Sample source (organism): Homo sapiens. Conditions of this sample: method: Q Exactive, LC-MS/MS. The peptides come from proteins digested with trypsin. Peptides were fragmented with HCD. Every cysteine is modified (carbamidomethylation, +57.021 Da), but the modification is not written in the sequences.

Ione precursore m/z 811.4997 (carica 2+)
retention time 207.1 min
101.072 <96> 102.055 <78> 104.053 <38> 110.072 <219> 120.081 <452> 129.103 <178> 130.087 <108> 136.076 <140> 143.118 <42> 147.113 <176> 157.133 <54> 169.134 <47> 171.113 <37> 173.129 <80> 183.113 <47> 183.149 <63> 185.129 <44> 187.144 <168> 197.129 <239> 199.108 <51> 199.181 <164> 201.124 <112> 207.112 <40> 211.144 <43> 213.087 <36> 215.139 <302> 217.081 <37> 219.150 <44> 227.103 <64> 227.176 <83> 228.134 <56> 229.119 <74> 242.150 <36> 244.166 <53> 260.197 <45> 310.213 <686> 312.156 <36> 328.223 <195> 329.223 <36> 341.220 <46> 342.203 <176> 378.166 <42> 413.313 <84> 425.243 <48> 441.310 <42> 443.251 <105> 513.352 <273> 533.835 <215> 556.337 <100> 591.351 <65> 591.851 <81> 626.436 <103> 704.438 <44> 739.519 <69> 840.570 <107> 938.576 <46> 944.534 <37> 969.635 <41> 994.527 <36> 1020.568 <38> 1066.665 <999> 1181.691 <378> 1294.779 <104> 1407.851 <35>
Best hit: LTLIDPETLLPRLK, probability 0.99
PTMs: none | Molecular formula: C75H132N18O21 | Theoretical neutral mass: 1620.9814 Da | Mass error: +2.1 ppm | Explained intensity: 75% | Backbone bonds with an ion: 10 of 13 | Protein: Cullin-associated NEDD8-dissociated protein 1 (CAND1, Q86VP6) | Protein positions: 958-971 | Residues whose order the peaks leave open: L1-T2, P6-E7, P11-R12
What each peak is: {"102.055": "immonium E", "129.103": "y1-H2O", "130.087": "y1-NH3", "147.113": "y1", "183.149": "internal-LP-CO", "187.144": "a2", "197.129": "b2-H2O", "199.108": "internal-PE-CO", "199.181": "internal-LI-CO", "201.124": "internal-ID-CO", "211.144": "internal-LP", "213.087": "internal-DP", "215.139": "b2", "227.103": "internal-PE", "227.176": "internal-LI", "229.119": "internal-ID", "260.197": "y2", "310.213": "b3-H2O", "328.223": "b3", "342.203": "internal-LID", "413.313": "a4", "441.310": "b4", "443.251": "internal-TLID", "513.352": "y4", "533.835": "y9++", "556.337": "b5", "591.351": "y10++", "591.851": "y10++ isotope", "626.436": "y5", "704.438": "y12++", "739.519": "y6", "840.570": "y7", "1066.665": "y9", "1181.691": "y10", "1294.779": "y11", "1407.851": "y12"}